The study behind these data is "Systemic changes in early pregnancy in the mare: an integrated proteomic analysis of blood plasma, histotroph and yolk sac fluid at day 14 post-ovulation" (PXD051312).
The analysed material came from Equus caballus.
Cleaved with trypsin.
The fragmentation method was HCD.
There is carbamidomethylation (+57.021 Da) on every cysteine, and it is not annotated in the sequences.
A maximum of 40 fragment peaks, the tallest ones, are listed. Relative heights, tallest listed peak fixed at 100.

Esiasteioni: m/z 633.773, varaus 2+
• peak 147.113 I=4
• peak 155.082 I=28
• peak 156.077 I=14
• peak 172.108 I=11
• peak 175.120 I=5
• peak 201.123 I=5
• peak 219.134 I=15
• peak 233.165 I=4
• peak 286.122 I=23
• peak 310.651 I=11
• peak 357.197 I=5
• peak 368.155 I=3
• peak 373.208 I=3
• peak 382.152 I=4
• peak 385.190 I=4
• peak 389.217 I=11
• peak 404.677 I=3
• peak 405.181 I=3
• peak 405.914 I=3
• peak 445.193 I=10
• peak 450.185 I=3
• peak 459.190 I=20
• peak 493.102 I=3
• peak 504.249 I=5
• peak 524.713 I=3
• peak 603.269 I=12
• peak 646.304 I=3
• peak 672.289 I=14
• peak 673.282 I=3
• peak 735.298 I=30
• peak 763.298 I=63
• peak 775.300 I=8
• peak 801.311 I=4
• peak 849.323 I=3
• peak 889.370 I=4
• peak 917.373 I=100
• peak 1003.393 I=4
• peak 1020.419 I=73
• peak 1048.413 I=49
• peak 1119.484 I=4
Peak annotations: 219.134 (y2), 504.249 (y5), 603.269 (b5), 763.298 (b6), 382.152 (b6++), 917.373 (b8), 459.190 (b8++), 1048.413 (b9), 524.713 (b9++), 201.123 (y2-H2O), 450.185 (b8-H2O++), 1020.419 (a9), 155.082 (internal PG), 286.122 (internal PGM), 385.190 (internal PGMV)
Candidates:
  RQCTGCPGMVT (0.99)
Calculated monoisotopic mass: 1265.5315 Da | Bonds covered: 4 of 10 | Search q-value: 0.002 | Peptide ends: one end was not made by the enzyme | Residues whose order the peaks leave open: R1-G5, P7-G8, V10-T11